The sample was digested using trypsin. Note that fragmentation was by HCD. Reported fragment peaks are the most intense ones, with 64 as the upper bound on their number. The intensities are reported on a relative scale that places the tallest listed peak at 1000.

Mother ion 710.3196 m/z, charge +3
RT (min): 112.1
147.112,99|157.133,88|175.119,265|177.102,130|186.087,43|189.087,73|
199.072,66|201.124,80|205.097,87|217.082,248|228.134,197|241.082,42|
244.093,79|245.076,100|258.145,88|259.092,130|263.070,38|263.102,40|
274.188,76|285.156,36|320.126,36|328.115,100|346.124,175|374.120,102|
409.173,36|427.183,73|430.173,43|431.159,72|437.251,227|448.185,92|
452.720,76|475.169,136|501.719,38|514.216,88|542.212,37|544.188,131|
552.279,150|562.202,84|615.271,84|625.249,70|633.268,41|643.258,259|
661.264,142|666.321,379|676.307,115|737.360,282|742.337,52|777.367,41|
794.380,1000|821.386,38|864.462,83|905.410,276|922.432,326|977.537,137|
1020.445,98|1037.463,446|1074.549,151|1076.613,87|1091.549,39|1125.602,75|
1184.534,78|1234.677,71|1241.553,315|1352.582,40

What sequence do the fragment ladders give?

For the precursor at m/z 710.3196 in charge state 3+, the neutral mass is 2127.937 Da.

Reading from the C-terminal end, the y series starts at water plus a proton (19.018):
y1 175.119: +156.101 = R
y2 274.188: +99.069 = V
y3 437.251: +163.063 = Y
y4 552.279: +115.028 = D
y5 666.321: +114.042 = N
y6 737.360: +71.039 = A
y7 794.380: +57.020 = G
y8 922.432: +128.052 = Q
y9 1037.463: +115.031 = D
y10 1184.534: +147.071 = F
y11 1241.553: +57.019 = G
Subtract the last y ion from the whole peptide (MH+): 887.39 = a gap, left open

The b ladder begins at 1.007 (a proton) and is read from the N-terminus:
b2 217.082: +216.075 = a gap consistent with D + T, or E + S
b3 346.124: +129.042 = E
b4 475.169: +129.045 = E
b5 562.202: +87.033 = S
b6 661.264: +99.062 = V

Between the cleavages of b 661.264 and y 1241.553, by the precursor mass: 227.13 = a gap consistent with A + R, or L/I + N, or Q + V

From these steps alone: {216.075}EESV{227.13}GFDQGANDYVR.

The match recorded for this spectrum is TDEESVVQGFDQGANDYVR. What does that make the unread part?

Gap 216.075 -> TD (216.075)
Gap 227.13 -> VQ (227.127)
The peptide's calculated mass is 2127.935 Da.

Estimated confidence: very strong
Labelled peaks: 175.12 y1; 177.10 internal GF-CO; 186.09 internal QG; 189.09 a2; 199.07 b2-H2O; 205.10 internal GF; 217.08 b2; 228.13 internal VQ; 241.08 internal EE-H2O; 244.09 internal DQ; 245.08 internal DE; 259.09 internal EE; 263.10 internal FD; 274.19 y2; 285.16 internal VQG; 320.13 internal GFD; 328.12 b3-H2O; 346.12 b3; 374.12 internal DEE; 437.25 y3; 448.19 internal QGFD; 452.72 y8-H2O++; 475.17 b4; 544.19 b5-H2O; 552.28 y4; 562.20 b5; 643.26 b6-H2O; 661.26 b6; 666.32 y5; 676.31 y12-H2O++; 737.36 y6; 794.38 y7; 905.41 y8-NH3; 922.43 y8; 1020.45 y9-NH3; 1037.46 y9; 1184.53 y10; 1241.55 y11; 1352.58 y12-NH3